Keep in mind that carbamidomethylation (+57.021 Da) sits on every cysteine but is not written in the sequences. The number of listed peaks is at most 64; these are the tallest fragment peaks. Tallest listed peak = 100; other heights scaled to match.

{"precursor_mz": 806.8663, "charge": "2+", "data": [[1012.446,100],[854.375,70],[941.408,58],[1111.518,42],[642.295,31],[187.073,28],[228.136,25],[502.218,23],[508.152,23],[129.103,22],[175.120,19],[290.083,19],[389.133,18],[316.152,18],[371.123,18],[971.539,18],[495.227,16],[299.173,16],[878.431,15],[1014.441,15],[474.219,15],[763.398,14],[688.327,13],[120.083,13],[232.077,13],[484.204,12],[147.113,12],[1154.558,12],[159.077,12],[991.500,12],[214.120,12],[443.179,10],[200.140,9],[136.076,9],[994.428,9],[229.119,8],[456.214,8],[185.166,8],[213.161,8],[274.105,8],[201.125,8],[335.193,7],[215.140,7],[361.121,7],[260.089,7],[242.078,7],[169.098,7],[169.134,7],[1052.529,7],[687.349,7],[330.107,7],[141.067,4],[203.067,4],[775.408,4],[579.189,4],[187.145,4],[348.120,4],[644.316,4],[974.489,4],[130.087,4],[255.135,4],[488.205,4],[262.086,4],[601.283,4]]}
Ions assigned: imm(F) at 120.083, y1-H2O at 129.103, y1-NH3 at 130.087, y1 at 147.113, a2 at 159.077, internal LV-CO at 185.166, b2 at 187.073, internal DL-CO at 201.125, internal SD at 203.067, internal LV at 213.161, internal DL at 229.119, b3 at 274.105, internal SDL at 316.152, y3 at 335.193, b4-H2O at 371.123, b4 at 389.133, a5 at 474.219, b5-H2O at 484.204, y4 at 495.227, b5 at 502.218, b6 at 601.283, y5 at 642.295, y7 at 854.375, y8 at 941.408, y9-H2O at 994.428, y9 at 1012.446, y10 at 1111.518
Rank 1: GESDLVASPDFCSTK
Estimated confidence: very high
Alternatives: none found
Modified residues: only the fixed ones
Chemical formula: C67H105N17O27S
Precursor error: +5.8 ppm
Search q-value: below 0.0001
Protein match: Acetyl-CoA:benzylalcohol acetyltranferase-like protein (BIA2, Q9FGV4)
Organism: Arabidopsis thaliana
Precursor neutral mass: 1611.718 Da
Order not fixed by the main ion series: G1-E2, P9-D10, S13-T14

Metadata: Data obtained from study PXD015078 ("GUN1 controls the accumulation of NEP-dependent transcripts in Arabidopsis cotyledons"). The sample under study is from Arabidopsis thaliana. The sample: strain: Col-0; genotype: wild type; material: seedlings (cotyledons); treatment: lincomycin; time: 6 days after sowing; extract: soluble protein fraction. The digest was prepared with trypsin. Tandem mass spectra were obtained on Q Exactive.